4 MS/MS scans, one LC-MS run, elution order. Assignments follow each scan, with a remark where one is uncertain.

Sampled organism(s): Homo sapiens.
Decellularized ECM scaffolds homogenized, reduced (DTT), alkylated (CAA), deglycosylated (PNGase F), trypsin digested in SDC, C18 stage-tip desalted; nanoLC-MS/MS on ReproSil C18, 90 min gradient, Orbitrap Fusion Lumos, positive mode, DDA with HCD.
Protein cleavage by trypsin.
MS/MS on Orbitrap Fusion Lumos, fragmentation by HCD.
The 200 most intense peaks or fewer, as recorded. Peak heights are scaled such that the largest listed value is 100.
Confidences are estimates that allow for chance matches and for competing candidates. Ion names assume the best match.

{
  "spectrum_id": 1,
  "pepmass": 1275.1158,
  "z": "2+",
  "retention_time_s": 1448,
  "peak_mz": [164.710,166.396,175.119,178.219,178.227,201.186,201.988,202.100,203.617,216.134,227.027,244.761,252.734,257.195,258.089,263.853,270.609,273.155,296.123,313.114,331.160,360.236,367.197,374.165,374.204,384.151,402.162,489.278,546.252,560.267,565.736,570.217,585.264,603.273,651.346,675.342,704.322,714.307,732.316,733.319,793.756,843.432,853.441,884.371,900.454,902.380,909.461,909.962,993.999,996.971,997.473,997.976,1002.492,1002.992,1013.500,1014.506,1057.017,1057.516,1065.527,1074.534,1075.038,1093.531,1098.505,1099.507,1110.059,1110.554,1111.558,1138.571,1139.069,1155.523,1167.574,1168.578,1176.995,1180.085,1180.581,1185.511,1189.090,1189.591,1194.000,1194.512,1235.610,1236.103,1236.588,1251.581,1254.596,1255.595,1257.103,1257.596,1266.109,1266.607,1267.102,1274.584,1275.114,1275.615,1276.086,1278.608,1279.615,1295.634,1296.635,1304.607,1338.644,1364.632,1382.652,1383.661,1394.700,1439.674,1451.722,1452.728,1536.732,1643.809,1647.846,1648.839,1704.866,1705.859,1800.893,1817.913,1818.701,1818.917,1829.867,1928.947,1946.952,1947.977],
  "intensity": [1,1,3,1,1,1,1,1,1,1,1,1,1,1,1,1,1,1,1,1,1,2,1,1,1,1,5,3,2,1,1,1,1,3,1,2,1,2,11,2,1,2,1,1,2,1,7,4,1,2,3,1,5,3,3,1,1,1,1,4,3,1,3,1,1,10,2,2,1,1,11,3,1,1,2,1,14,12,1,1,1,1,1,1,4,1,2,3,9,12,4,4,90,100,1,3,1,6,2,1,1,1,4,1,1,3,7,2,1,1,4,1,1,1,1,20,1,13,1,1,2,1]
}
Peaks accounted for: none
Likeliest peptide: no peptide assigned

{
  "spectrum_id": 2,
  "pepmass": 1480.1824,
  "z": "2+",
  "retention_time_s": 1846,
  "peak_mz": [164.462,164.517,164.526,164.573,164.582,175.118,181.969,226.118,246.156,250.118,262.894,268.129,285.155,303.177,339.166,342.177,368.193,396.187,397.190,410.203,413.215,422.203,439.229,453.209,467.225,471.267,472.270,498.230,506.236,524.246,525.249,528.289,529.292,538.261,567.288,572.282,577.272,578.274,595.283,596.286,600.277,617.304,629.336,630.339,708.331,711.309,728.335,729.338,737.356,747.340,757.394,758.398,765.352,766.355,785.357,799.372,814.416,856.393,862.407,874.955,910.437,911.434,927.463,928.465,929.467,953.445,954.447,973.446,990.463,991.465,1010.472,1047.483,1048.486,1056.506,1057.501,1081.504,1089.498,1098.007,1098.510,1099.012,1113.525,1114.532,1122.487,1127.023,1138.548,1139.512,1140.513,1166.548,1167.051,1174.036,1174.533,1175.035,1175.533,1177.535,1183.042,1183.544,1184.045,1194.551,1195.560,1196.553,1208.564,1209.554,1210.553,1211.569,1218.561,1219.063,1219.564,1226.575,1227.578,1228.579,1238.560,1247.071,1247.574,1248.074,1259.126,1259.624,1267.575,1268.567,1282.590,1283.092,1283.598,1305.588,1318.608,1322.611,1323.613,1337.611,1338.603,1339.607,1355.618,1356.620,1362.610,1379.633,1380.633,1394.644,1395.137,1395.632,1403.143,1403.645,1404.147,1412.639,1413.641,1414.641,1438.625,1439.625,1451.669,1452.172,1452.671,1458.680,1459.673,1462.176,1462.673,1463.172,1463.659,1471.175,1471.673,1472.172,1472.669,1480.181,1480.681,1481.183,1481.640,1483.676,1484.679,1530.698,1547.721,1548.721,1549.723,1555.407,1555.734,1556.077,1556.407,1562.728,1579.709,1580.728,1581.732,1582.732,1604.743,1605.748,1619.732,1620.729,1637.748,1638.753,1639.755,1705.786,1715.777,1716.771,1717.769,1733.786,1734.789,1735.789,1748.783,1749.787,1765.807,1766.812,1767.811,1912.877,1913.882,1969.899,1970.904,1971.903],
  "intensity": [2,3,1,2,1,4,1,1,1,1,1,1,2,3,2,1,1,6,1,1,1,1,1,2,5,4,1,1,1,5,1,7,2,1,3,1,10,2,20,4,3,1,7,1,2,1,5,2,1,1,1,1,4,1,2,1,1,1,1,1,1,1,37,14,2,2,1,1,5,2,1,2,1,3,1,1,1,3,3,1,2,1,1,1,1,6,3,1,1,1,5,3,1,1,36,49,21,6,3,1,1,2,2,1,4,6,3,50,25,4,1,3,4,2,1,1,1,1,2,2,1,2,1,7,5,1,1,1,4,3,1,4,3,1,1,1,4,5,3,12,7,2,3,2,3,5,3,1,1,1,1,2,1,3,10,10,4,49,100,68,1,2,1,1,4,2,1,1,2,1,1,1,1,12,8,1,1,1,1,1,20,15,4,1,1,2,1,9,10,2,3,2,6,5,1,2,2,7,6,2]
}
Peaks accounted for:
175.118  y1
246.156  y2
303.177  y3
471.267  y5
528.289  y6
629.336  y7
757.394  y8
814.416  y9
927.463  y10
1056.506  y11
1113.525  y12
1226.575  y13
1355.618  y14
1412.639  y15
1483.676  y16
1580.728  y17
1637.748  y18
1765.807  y19
1912.877  y20
1969.899  y21
1098.007  y23++
1183.042  y25++
1218.561  y26++
1247.071  y27++
1282.590  y28++
1403.143  y31++
1451.669  y32++
268.129  b3
396.187  b5
467.225  b6
524.246  b7
595.283  b8
708.331  b9
765.352  b10
862.407  b11
990.463  b12
1047.483  b13
1194.551  b14
1322.611  b15
1379.633  b16
1547.721  b18
1604.743  b19
1733.786  b20
910.437  y10-NH3
1208.564  y13-H2O
1209.554  y13-NH3
1337.611  y14-H2O
1338.603  y14-NH3
1562.728  y17-H2O
1619.732  y18-H2O
1748.783  y19-NH3
1089.498  y23-NH3++
1174.036  y25-H2O++
1174.533  y25-NH3++
1238.560  y27-NH3++
250.118  b3-H2O
506.236  b7-H2O
577.272  b8-H2O
747.340  b10-H2O
1177.535  b14-NH3
1305.588  b15-NH3
1362.610  b16-NH3
1458.680  b17-H2O
1530.698  b18-NH3
1715.777  b20-H2O
368.193  a5
439.229  a6
567.288  a8
737.356  a10
1705.786  a20
1471.175  parent-H2O++
1471.673  parent-NH3++
1480.181  parent++
226.118  int. PQ
339.166  int. PP(+15.99)GA
410.203  int. PP(+15.99)GAA
453.209  int. P(+15.99)GPQG
600.277  int. P(+15.99)GPQGF
397.190  b5 iso1
472.270  y5 iso1
525.249  b7 iso1
529.292  y6 iso1
578.274  b8-H2O iso1
596.286  b8 iso1
630.339  y7 iso1
758.398  y8 iso1
766.355  b10 iso1
911.434  y10-NH3 iso1
928.465  y10 iso1
929.467  y10 iso2
991.465  b12 iso1
1048.486  b13 iso1
1057.501  y11 iso1
1098.510  y23++ iso1
1099.012  y23++ iso2
1114.532  y12 iso1
1175.035  y25-NH3++ iso1
1175.533  y25-NH3++ iso2
1183.544  y25++ iso1
1184.045  y25++ iso2
1195.560  b14 iso1
1196.553  b14 iso2
1210.553  y13-NH3 iso1
1219.063  y26++ iso1
1219.564  y26++ iso2
1227.578  y13 iso1
1228.579  y13 iso2
1247.574  y27++ iso1
1248.074  y27++ iso2
1283.092  y28++ iso1
1283.598  y28++ iso2
1323.613  b15 iso1
1339.607  y14-NH3 iso1
1356.620  y14 iso1
1380.633  b16 iso1
1403.645  y31++ iso1
1404.147  y31++ iso2
1413.641  y15 iso1
1414.641  y15 iso2
1452.172  y32++ iso1
1452.671  y32++ iso2
1459.673  b17-H2O iso1
1472.172  parent-NH3++ iso1
1472.669  parent-NH3++ iso2
1480.681  parent++ iso1
1481.183  parent++ iso2
1484.679  y16 iso1
1548.721  b18 iso1
1549.723  b18 iso2
1581.732  y17 iso1
1582.732  y17 iso2
1605.748  b19 iso1
1620.729  y18-H2O iso1
1638.753  y18 iso1
1639.755  y18 iso2
1716.771  b20-H2O iso1
1717.769  b20-H2O iso2
1734.789  b20 iso1
1735.789  b20 iso2
1749.787  y19-NH3 iso1
1766.812  y19 iso1
1767.811  y19 iso2
1913.882  y20 iso1
1970.904  y21 iso1
1971.903  y21 iso2
Likeliest peptide: GPP(+15.99)GAAGAP(+15.99)GPQGFQGPAGEP(+15.99)GEP(+15.99)GQTGPAGAR (leaning, 75%)

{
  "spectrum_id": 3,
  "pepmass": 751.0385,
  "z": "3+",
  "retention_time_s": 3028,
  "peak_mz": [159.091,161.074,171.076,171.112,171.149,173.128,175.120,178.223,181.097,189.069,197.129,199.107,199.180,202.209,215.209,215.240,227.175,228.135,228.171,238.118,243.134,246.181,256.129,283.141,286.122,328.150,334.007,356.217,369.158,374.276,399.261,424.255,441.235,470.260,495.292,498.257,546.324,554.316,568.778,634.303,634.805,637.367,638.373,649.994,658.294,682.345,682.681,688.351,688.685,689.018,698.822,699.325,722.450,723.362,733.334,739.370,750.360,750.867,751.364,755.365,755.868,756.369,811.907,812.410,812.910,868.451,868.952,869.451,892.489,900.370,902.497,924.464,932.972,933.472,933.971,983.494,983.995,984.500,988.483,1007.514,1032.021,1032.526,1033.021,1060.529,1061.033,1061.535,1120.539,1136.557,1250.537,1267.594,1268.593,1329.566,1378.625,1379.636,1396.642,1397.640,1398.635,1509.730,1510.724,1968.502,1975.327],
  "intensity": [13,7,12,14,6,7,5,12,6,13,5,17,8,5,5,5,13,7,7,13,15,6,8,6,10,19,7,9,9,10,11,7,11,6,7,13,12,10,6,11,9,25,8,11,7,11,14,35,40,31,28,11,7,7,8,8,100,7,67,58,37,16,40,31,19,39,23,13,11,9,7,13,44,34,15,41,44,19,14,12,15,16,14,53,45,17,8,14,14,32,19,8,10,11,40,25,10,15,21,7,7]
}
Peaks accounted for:
246.181  y2
374.276  y3
546.324  y5
892.489  y7
1007.514  y8
1136.557  y9
568.778  y9++
1267.594  y10
634.303  y10++
1396.642  y11
698.822  y11++
1509.730  y12
755.365  y12++
811.907  y13++
868.451  y14++
932.972  y15++
983.494  y16++
1032.021  y17++
688.351  y17+++
1060.529  y18++
189.069  b2
286.122  b3
228.171  y2-H2O
1378.625  y11-H2O
924.464  y15-NH3++
369.158  b4-H2O
161.074  a2
171.112  int. PT-CO
181.097  int. PT-H2O
199.107  int. PT
199.180  int. LL-CO
227.175  int. LL
238.118  int. GPT-H2O
243.134  int. EL
256.129  int. GPT
328.150  int. PTE
356.217  int. ELL
441.235  int. PTEL
554.316  int. PTELL
159.091  imm(W)
634.805  y10++ iso1
688.685  y17+++ iso1
689.018  y17+++ iso2
699.325  y11++ iso1
755.868  y12++ iso1
756.369  y12++ iso2
812.410  y13++ iso1
812.910  y13++ iso2
868.952  y14++ iso1
869.451  y14++ iso2
933.472  y15++ iso1
933.971  y15++ iso2
983.995  y16++ iso1
984.500  y16++ iso2
1032.526  y17++ iso1
1033.021  y17++ iso2
1061.033  y18++ iso1
1061.535  y18++ iso2
1268.593  y10 iso1
1379.636  y11-H2O iso1
1397.640  y11 iso1
1398.635  y11 iso2
1510.724  y12 iso1
Likeliest peptide: MGPTELLIEMEDW(+31.99)KGDKVK (fairly confident, 90%)
Mods: dioxidation on W13
Formula: C98H159N23O33S2
Calculated monoisotopic mass: 2250.0912 Da

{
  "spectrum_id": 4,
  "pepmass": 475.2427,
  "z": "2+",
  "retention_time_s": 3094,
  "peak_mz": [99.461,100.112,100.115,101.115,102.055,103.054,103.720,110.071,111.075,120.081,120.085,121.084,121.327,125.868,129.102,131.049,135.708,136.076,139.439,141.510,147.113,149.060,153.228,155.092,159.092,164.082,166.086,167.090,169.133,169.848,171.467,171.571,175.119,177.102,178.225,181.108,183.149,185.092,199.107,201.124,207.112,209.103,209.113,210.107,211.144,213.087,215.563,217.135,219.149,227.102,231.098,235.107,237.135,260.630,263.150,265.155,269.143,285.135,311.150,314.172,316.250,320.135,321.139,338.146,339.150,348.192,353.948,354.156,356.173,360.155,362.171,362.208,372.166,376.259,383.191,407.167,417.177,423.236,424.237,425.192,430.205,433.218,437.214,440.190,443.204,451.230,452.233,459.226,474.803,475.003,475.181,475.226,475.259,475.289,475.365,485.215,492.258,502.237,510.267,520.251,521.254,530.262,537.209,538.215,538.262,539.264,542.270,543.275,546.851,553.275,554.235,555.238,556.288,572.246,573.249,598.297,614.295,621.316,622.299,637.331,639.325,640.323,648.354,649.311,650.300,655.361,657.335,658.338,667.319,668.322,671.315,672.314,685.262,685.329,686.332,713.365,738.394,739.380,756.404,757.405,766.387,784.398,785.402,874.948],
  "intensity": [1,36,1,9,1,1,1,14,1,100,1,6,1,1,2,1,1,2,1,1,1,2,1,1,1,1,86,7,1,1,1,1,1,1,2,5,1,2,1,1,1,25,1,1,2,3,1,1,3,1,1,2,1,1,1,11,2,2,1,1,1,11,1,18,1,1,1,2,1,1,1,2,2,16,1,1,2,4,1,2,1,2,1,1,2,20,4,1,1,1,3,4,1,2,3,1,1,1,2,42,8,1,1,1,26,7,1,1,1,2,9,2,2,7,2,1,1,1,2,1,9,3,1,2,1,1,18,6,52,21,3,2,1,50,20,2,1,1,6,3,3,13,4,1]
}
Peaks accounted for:
166.086  y1
265.155  y2
209.103  b2
338.146  b3
451.230  b4
538.262  b5
685.329  b6
784.398  b7
320.135  b3-H2O
433.218  b4-H2O
520.251  b5-H2O
260.630  b5-H2O++
667.319  b6-H2O
766.387  b7-H2O
181.108  a2
423.236  a4
510.267  a5
657.335  a6
756.404  a7
201.124  int. LS
207.112  int. SF-CO
235.107  int. SF
314.172  int. AEL
348.192  int. LSF
102.055  imm(E)
110.071  imm(H)
120.081  imm(F)
111.075  imm(H) iso1
121.084  imm(F) iso1
167.090  y1 iso1
210.107  b2 iso1
321.139  b3-H2O iso1
339.150  b3 iso1
424.237  a4 iso1
452.233  b4 iso1
521.254  b5-H2O iso1
539.264  b5 iso1
658.338  a6 iso1
668.322  b6-H2O iso1
686.332  b6 iso1
757.405  a7 iso1
785.402  b7 iso1
Likeliest peptide: HAELSFVF (confident, 99%)
Mods: none
Formula: C46H64N10O12
Calculated monoisotopic mass: 948.4705 Da